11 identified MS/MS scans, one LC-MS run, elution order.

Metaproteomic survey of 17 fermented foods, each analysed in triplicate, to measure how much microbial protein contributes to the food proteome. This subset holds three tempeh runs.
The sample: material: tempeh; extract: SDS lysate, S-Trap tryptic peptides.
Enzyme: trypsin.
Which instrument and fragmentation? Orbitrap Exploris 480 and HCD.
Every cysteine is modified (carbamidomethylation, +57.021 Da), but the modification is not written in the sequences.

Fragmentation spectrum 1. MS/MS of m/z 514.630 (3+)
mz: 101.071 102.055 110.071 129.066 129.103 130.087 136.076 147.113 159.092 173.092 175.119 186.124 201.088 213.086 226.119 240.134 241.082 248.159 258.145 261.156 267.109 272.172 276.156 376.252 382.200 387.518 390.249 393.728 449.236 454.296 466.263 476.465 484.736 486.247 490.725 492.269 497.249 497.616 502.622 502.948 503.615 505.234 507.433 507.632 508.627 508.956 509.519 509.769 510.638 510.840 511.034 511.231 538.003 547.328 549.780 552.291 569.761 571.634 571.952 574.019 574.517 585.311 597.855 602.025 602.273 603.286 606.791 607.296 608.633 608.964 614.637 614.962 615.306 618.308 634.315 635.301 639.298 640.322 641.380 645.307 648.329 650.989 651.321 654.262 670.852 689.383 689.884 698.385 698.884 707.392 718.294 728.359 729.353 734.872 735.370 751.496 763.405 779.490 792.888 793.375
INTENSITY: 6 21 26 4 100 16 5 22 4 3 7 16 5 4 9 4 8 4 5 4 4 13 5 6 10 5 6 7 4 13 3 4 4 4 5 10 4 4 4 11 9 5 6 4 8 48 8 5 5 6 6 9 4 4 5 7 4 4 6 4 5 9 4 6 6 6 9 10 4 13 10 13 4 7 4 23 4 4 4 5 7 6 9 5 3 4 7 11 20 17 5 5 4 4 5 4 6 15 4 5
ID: KNRLPGLKGETSNK
Reliability: 99%
Backbone bonds with an ion: 7 of 13
Measured neutral mass: 1540.868 Da
Residues the ladder does not order: N2-L7, G9-E10
Identified fragments:
129.10 → y1-H2O
508.96 → precursor-NH3 3+
635.30 → y6
147.11 → y1
102.06 → Imm-E
698.88 → y13-NH3 2+
707.39 → y13 2+
130.09 → y1-NH3
779.49 → b7
454.30 → b8 2+
698.39 → b13 2+
382.20 → y7 2+
226.12 → b2-NH3
508.63 → precursor-H2O 3+
689.88 → b13-NH3 2+
390.25 → b7 2+
763.41 → y7
547.33 → b10 2+
597.86 → b11 2+
248.16 → b4-NH3 2+
449.24 → y4
261.16 → y2
751.50 → a7
689.38 → b13-H2O 2+

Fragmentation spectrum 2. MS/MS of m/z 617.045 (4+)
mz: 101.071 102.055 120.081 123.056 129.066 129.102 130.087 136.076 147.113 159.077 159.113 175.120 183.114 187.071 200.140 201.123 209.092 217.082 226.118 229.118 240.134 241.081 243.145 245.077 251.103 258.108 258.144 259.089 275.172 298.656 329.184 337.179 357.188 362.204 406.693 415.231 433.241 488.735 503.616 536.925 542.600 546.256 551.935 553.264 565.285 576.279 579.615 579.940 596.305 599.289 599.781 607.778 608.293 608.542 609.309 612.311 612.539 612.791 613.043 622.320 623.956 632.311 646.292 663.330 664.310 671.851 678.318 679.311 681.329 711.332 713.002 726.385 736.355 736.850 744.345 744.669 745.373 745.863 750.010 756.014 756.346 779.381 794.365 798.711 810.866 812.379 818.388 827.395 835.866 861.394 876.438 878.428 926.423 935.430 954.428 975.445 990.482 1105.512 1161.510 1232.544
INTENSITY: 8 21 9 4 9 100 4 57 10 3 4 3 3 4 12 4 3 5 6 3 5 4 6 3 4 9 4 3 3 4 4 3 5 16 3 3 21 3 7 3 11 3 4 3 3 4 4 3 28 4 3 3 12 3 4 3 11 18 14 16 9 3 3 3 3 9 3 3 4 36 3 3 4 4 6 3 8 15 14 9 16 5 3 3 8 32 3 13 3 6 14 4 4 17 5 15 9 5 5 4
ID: AKETKDATMEKAGEYTDYASQK
Reliability: 99%
Backbone bonds with an ion: 19 of 21
Measured neutral mass: 2464.151 Da
Residues the ladder does not order: M9-E10, G13-E14
Identified fragments:
129.10 → y1-H2O
136.08 → Imm-Y
711.33 → y6
812.38 → y7
596.31 → y5
433.24 → y4
102.06 → Imm-E
612.79 → precursor-NH3 4+
935.43 → b17 2+
756.35 → y20 3+ isotope
362.20 → y3
745.86 → b14 2+
975.45 → y8
613.04 → precursor-NH3 4+ isotope
827.40 → b15 2+
200.14 → b2
612.54 → precursor-H2O 4+
147.11 → y1
756.01 → y20 3+
129.07 → int AG
623.96 → b17 3+
258.11 → int AGE
101.07 → Imm-Q
810.87 → y14 2+
861.39 → y15 2+
217.08 → int TD
1105.51 → b10
1161.51 → y10
954.43 → y17 2+
130.09 → y1-NH3
258.14 → y2-NH3
329.18 → b3
599.29 → y21 4+
551.94 → b15 3+
187.07 → int DA
298.66 → y5 2+
926.42 → b17-H2O 2+
1232.54 → y11
415.23 → y4-H2O
275.17 → y2
337.18 → b6 2+
713.00 → y19 3+
678.32 → b18 3+
798.71 → y21 3+
794.37 → y7-H2O
818.39 → b15-H2O 2+
183.11 → b2-NH3
159.08 → int AS
679.31 → y18 3+
406.69 → y7 2+
726.39 → b7-H2O
553.26 → b10 2+

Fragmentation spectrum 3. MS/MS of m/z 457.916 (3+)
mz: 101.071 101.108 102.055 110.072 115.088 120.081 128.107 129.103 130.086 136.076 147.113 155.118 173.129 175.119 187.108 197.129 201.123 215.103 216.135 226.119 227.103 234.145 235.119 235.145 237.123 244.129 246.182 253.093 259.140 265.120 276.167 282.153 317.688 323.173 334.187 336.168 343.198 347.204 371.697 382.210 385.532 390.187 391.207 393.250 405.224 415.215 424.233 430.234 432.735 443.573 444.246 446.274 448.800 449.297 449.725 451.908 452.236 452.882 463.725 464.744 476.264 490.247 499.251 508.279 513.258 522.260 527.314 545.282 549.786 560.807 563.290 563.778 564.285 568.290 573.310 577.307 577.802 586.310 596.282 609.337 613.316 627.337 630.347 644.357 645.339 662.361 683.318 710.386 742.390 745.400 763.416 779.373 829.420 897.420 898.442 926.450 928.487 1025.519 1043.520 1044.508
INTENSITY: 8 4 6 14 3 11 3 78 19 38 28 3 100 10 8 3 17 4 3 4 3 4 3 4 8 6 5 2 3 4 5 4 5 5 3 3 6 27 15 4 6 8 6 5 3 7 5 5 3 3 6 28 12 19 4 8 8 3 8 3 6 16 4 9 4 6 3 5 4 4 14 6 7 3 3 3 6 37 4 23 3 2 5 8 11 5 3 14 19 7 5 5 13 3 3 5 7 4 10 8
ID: TVKDVSPHDFVK
Reliability: 99%
Backbone bonds with an ion: 11 of 11
Measured neutral mass: 1370.726 Da
Residues the ladder does not order: none
Identified fragments:
173.13 → a2
129.10 → y1-H2O
586.31 → y10 2+
147.11 → y1
130.09 → y1-NH3
742.39 → y6
201.12 → b2
490.25 → b9 2+
371.70 → y6 2+
110.07 → Imm-H
829.42 → y7
120.08 → Imm-F
645.34 → y5
1043.52 → y9
508.28 → y4
452.24 → precursor-NH3 3+
451.91 → precursor-H2O 3+
187.11 → int VS
415.22 → y7 2+
564.29 → b10 2+ isotope
928.49 → y8
563.78 → b10 2+
391.21 → y10 3+
444.25 → b4
577.80 → y10-NH3 2+
522.26 → y9 2+
343.20 → int VKD
244.13 → int KD
246.18 → y2
393.25 → y3
630.35 → b6
424.23 → y11 3+
323.17 → y5 2+
1025.52 → y9-H2O
215.10 → int DV
596.28 → int PHDFV
101.11 → Imm-K
513.26 → y9-H2O 2+
613.32 → b11 2+
464.74 → y8 2+
577.31 → y10-H2O 2+
197.13 → y3 2+
235.12 → int PH
432.74 → b8 2+
216.14 → int KD-CO
253.09 → int HD

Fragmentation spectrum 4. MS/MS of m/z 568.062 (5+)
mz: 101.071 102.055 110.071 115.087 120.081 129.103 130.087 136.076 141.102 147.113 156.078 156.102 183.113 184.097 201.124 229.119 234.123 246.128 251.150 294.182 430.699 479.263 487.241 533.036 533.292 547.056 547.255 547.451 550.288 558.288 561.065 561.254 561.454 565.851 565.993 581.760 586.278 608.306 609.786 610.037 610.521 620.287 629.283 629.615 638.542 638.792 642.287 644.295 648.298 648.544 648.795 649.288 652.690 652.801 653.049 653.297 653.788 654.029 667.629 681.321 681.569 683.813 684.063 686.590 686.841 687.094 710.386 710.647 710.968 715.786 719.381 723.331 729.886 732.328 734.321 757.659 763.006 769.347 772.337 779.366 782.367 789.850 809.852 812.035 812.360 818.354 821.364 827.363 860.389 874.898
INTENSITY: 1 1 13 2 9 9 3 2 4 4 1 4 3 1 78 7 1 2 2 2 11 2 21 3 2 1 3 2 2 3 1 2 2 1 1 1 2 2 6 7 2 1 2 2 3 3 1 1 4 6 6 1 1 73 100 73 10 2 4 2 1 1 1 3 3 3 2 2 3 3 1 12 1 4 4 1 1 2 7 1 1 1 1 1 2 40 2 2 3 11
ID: DIGDINRTNERDEGYDLHDEANFK
Reliability: 90%
Backbone bonds with an ion: 9 of 23
Measured neutral mass: 2835.274 Da
Residues the ladder does not order: D1-I2, G3-Y15, A21-N22
Identified fragments:
201.12 → a2
487.24 → y8 2+
110.07 → Imm-H
723.33 → y6
874.90 → b15 2+
430.70 → y7 2+
129.10 → y1-H2O
120.08 → Imm-F
229.12 → b2
147.11 → y1
130.09 → y1-NH3
860.39 → y7
608.31 → y5
136.08 → Imm-Y
294.18 → y2
479.26 → y4
102.06 → Imm-E

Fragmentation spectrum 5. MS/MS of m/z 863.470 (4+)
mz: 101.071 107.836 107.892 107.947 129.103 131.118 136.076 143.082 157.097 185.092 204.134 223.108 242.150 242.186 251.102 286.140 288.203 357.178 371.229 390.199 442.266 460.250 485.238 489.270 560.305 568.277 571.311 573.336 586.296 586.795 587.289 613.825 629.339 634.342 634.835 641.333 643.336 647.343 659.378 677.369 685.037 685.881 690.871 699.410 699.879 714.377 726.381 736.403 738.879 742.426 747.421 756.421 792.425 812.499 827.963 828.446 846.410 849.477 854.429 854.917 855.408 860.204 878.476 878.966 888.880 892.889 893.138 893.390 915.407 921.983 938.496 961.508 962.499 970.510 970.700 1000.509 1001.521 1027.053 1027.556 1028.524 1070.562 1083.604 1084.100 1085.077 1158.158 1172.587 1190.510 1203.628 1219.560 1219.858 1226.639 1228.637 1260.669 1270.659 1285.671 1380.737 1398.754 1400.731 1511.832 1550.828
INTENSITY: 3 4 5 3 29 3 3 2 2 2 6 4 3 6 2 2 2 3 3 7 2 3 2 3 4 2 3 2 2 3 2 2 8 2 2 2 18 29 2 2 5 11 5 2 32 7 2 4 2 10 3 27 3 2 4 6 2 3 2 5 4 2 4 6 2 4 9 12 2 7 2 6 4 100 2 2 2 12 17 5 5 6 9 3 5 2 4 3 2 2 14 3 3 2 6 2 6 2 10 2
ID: IKEAEEKTEGGILLPSTAQTKPQGGEVVAVGEGK
Reliability: 99%
Backbone bonds with an ion: 19 of 33
Measured neutral mass: 3449.851 Da
Residues the ladder does not order: I1-K2, E6-K7, T8-G11, T17-A18, Q19-K21, P22-Q23, G24-V27, G31-E32, G33-K34
Identified fragments:
970.51 → y20 2+
699.88 → b13 2+
647.34 → y20 3+
129.10 → y1-H2O
756.42 → b14 2+
643.34 → b12 2+
1027.56 → y31 3+
1226.64 → y13
1027.05 → y21 2+
1511.83 → b14
1084.10 → y22 2+ isotope
921.98 → y19 2+
390.20 → y4
242.19 → b2
828.45 → b7
1398.75 → b13
1083.60 → y22 2+
1285.67 → b12
204.13 → y2
961.51 → y20-H2O 2+
1070.56 → y32 3+
685.04 → y21 3+
690.87 → b13-H2O 2+
560.31 → y6
878.48 → y18 2+
571.31 → b5
747.42 → b14-H2O 2+
357.18 → int EGGI
489.27 → y5
101.07 → Imm-Q
792.43 → y16 2+
371.23 → b3
586.80 → b11 2+
157.10 → int VG
613.83 → y13 2+
485.24 → int PSTAQ
1172.59 → b11
659.38 → y7
185.09 → int PS
286.14 → int PST
568.28 → int PQGGEV
1550.83 → b31-H2O 2+
442.27 → b4
1380.74 → b13-H2O
1001.52 → y11

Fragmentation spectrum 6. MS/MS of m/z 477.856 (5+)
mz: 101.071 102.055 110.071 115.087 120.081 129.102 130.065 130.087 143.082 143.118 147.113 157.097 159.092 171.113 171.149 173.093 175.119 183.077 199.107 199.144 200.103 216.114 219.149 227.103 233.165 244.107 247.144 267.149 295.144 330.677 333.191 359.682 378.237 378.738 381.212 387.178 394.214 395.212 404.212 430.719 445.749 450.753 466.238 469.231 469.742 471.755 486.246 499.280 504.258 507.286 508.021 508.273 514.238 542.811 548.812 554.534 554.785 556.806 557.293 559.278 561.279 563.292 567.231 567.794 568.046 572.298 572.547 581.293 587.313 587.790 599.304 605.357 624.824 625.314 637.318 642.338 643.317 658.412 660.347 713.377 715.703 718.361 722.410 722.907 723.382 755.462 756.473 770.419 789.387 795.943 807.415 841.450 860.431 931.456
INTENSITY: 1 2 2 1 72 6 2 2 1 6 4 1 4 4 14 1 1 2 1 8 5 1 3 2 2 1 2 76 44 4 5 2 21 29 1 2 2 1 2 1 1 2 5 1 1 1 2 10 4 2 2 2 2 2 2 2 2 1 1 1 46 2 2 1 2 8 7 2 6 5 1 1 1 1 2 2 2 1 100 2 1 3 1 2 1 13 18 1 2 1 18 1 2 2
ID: VAADLRDKATAVGWAAAHFSAEK
Reliability: 90%
Backbone bonds with an ion: 10 of 22
Measured neutral mass: 2384.244 Da
Residues the ladder does not order: V1-A2, A3-A11, F19-E22
Identified fragments:
120.08 → Imm-F
129.10 → y1-H2O
143.12 → a2
587.79 → y11 2+
466.24 → y9 2+
147.11 → y1
171.11 → b2
159.09 → Imm-W
718.36 → y6
581.29 → y5
110.07 → Imm-H
931.46 → y9
860.43 → y8
563.29 → y5-H2O
130.09 → y1-NH3
359.68 → y6 2+
637.32 → y12 2+
102.06 → Imm-E
789.39 → y7
430.72 → y8 2+
723.38 → b7-H2O
556.81 → b11 2+
559.28 → y10 2+

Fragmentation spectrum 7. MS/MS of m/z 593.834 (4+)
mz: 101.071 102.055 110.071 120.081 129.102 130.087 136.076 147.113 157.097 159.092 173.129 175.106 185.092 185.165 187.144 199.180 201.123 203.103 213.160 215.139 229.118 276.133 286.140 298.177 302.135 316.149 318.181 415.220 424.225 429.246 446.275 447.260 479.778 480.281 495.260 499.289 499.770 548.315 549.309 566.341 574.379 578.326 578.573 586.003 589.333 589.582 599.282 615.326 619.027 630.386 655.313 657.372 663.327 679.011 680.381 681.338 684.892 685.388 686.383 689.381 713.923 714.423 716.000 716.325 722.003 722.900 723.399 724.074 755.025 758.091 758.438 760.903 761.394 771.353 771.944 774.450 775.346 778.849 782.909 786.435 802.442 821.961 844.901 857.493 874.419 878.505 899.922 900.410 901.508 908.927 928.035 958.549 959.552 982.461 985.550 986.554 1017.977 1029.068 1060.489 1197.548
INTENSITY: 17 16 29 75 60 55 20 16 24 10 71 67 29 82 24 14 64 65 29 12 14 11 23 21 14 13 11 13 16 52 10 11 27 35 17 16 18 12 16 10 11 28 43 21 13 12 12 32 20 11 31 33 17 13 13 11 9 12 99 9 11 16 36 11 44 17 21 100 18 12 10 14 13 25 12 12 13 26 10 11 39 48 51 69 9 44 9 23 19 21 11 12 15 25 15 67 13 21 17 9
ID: TTLSDVLTDAKEKLPADKAVTR
Reliability: 90%
Backbone bonds with an ion: 9 of 21
Measured neutral mass: 2371.307 Da
Residues the ladder does not order: T8-D9, A10-L14, P15-K18, A19-R22
Identified fragments:
724.07 → y20 3+
686.38 → y19 3+
857.49 → y8
175.11 → a2
203.10 → b2
429.25 → y8 2+
821.96 → y15 2+
878.51 → y16 2+
657.37 → y18 3+
185.09 → b2-H2O
1029.07 → y19 2+
298.18 → b3-H2O
586.00 → y16 3+
619.03 → y17 3+
102.06 → Imm-E
714.42 → y13 2+ isotope
985.55 → y18 2+
302.14 → int SDV
415.22 → int LSDV
316.15 → int LSD
589.33 → precursor-H2O 4+
589.58 → precursor-NH3 4+
548.32 → y15 3+
713.92 → y13 2+
928.04 → y17 2+
446.28 → y4

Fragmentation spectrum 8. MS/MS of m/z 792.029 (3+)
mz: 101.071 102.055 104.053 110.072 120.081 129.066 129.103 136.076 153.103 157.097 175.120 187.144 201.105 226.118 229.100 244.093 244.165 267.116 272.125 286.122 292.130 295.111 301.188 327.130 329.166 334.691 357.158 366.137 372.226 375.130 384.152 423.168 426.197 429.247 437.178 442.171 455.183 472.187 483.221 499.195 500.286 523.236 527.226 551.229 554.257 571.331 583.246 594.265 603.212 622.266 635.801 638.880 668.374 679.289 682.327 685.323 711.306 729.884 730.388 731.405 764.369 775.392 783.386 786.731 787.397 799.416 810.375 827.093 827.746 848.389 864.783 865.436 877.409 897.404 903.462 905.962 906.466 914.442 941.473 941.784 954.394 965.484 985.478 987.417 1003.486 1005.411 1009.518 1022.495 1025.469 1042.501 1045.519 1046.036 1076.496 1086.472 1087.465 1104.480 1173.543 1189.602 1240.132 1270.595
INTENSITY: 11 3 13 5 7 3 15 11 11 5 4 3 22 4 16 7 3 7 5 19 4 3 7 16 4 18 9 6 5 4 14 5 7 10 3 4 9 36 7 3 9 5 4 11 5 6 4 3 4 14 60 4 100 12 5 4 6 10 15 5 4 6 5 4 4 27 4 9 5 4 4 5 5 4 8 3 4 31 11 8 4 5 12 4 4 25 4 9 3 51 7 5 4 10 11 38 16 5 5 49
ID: MYQGAAGPGGDVPMGADMPAAGAGPK
Reliability: 99%
Backbone bonds with an ion: 18 of 25
Measured neutral mass: 2373.065 Da
Residues the ladder does not order: M1-Y2, G4-A5, P8-D11, P19-A20, P25-K26
Identified fragments:
668.37 → y8
635.80 → y14 2+
1042.50 → y12
1270.60 → y14
1104.48 → b12
472.19 → int PMGAD
914.44 → y10
799.42 → y9
1005.41 → b11
201.11 → int PM-CO
286.12 → int PMG
334.69 → y8 2+
1173.54 → y13
229.10 → int PM
327.13 → int PGGD
129.10 → y1-H2O
622.27 → b6
104.05 → Imm-M
985.48 → y11
679.29 → b7
136.08 → Imm-Y
101.07 → Imm-Q
551.23 → b5
1087.47 → b12-H2O isotope
1086.47 → b12-H2O
429.25 → y5
500.29 → y6
357.16 → int PMGA
426.20 → int PGGDV
267.12 → a2
301.19 → y3
244.09 → int GAD
423.17 → b3
523.24 → a5
272.13 → int GDV
372.23 → y4
292.13 → int YQ
226.12 → int AGP
848.39 → y19 2+
295.11 → b2
1025.47 → y12-NH3
129.07 → int GA
244.17 → y2

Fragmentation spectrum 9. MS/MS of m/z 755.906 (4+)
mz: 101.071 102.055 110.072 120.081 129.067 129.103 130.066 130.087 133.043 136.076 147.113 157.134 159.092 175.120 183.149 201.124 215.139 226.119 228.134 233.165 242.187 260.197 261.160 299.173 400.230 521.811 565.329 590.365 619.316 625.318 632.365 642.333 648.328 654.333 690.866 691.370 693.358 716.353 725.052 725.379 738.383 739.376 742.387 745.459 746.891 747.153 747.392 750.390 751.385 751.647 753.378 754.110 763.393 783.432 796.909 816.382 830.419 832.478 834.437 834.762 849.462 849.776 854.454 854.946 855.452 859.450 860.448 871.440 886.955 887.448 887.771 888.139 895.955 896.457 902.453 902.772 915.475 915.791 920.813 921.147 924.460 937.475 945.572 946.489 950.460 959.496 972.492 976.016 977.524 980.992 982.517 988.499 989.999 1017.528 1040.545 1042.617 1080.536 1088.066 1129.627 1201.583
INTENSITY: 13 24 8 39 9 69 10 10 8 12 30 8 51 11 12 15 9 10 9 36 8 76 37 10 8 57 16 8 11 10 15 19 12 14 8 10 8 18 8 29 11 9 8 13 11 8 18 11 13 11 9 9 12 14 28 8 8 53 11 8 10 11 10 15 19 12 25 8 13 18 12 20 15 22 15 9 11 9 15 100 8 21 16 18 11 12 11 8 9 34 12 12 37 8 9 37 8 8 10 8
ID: FLVDKDGNVVDRYAPTTSPLSIEKDIK
Reliability: 99%
Backbone bonds with an ion: 13 of 26
Measured neutral mass: 3019.595 Da
Residues the ladder does not order: F1-L2, V3-D4, K5-V9, V10-A14, P15-T16, E23-D25
Identified fragments:
921.15 → b25 3+
260.20 → y2
129.10 → y1-H2O
521.81 → y9 2+
832.48 → y7
120.08 → Imm-F
990.00 → b18 2+
1042.62 → y9
261.16 → b2
233.17 → a2
980.99 → b18-H2O 2+
147.11 → y1
796.91 → b14 2+
102.06 → Imm-E
896.46 → b16 2+ isotope
937.48 → b17-H2O 2+
946.49 → b17 2+
887.45 → b16-NH3 2+
565.33 → y10 2+
945.57 → y8
920.81 → y25 3+
895.96 → b16 2+
632.37 → y5
201.12 → int LS
886.96 → b16-H2O 2+
745.46 → y6
136.08 → Imm-Y
988.50 → b9
751.65 → precursor-NH3 4+
130.09 → y1-NH3
849.46 → y23 3+
242.19 → y2-H2O
871.44 → b8-H2O
690.87 → y25 4+

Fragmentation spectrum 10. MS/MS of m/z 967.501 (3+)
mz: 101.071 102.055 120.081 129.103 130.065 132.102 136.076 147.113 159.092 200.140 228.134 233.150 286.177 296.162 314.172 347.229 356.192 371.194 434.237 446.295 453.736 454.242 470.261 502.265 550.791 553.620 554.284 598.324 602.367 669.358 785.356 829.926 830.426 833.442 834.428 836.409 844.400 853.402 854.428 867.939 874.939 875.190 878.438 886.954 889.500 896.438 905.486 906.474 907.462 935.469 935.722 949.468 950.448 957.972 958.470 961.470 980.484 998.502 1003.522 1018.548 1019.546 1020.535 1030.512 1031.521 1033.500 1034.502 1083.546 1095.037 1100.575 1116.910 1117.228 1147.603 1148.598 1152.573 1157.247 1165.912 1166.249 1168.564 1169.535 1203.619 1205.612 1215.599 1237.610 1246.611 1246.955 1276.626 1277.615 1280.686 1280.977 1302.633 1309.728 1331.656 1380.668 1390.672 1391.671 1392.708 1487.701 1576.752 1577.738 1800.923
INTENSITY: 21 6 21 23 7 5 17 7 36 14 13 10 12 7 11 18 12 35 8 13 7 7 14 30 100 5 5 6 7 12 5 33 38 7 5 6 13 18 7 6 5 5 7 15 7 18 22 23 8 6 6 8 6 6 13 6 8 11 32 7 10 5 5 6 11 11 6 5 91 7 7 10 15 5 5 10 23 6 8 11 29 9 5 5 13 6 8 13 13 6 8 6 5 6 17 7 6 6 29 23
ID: (ac)-ASLGVQAVHPPPLTSTSDPPPLFDGTTR
Reliability: 90%
Backbone bonds with an ion: 13 of 27
Measured neutral mass: 2899.481 Da
Residues the ladder does not order: A1-L3, V8-H9, P10-L13, T14-T16, P21-D24, G25-R28
Identified fragments:
550.79 → y10 2+
1100.58 → y10
371.19 → b4
1003.52 → y9
502.27 → y9 2+
906.47 → y8
1800.92 → b18
905.49 → b9
120.08 → Imm-F
101.07 → Imm-Q
470.26 → b5
669.36 → b7
286.18 → a3
998.50 → y19 2+
314.17 → b3
1215.60 → y11
434.24 → y4
1309.73 → b13
454.24 → y8 2+ isotope
296.16 → b3-H2O
453.74 → y8 2+
1302.63 → y12
598.32 → b6
1083.55 → y10-NH3
Probably co-isolated: NLQGENEEEDSGAIVTVK (2+), giving y1 147.11, b2 228.13, y3 347.23, b3 356.19, y4 446.30, y9 889.50, y10 1018.55, y12 1276.63, y13 1390.67

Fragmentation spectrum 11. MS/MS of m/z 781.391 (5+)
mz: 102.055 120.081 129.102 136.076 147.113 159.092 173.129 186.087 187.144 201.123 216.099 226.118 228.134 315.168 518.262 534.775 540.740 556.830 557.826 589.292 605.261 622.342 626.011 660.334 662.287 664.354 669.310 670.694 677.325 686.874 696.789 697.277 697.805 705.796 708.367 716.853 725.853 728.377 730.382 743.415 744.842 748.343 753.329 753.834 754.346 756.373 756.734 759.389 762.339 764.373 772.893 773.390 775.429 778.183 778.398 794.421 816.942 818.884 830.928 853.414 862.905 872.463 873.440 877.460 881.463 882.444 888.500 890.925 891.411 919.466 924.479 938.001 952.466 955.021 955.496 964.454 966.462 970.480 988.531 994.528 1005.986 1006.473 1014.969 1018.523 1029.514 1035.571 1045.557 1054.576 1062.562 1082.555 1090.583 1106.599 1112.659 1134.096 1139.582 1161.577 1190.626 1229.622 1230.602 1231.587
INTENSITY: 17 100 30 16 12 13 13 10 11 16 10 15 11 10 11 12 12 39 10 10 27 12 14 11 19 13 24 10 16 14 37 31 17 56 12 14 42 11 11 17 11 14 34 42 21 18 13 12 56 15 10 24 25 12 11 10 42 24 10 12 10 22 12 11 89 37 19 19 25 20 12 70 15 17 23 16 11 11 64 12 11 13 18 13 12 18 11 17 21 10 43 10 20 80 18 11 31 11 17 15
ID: GKHQQEEENEGGSILSGFTLEFLEHAFSVDKQIAK
Reliability: 99%
Backbone bonds with an ion: 19 of 34
Measured neutral mass: 3901.919 Da
Residues the ladder does not order: G1-N9, S28-A34
Identified fragments:
120.08 → Imm-F
881.46 → y15 2+
1134.10 → y20 2+
938.00 → y16 2+
988.53 → y17 2+
705.80 → b13 2+
762.34 → b14 2+
1090.58 → y19 2+
816.94 → y14 2+
753.83 → b14-NH3 2+
696.79 → b13-H2O 2+
753.33 → b14-H2O 2+
697.28 → b13-NH3 2+
1190.63 → y21 2+
129.10 → y1-H2O
605.26 → b10 2+
818.88 → b15 2+
872.46 → y15-H2O 2+
662.29 → b12 2+
890.93 → b17 2+
888.50 → y8
1035.57 → y9
1014.97 → b19 2+
102.06 → Imm-E
743.42 → y13 2+
201.12 → y2-NH3
964.45 → b18 2+
686.87 → y12 2+
1006.47 → b19-NH3 2+
540.74 → b9 2+
708.37 → y18 3+
147.11 → y1
622.34 → y11 2+
1106.60 → y10
315.17 → int GGSI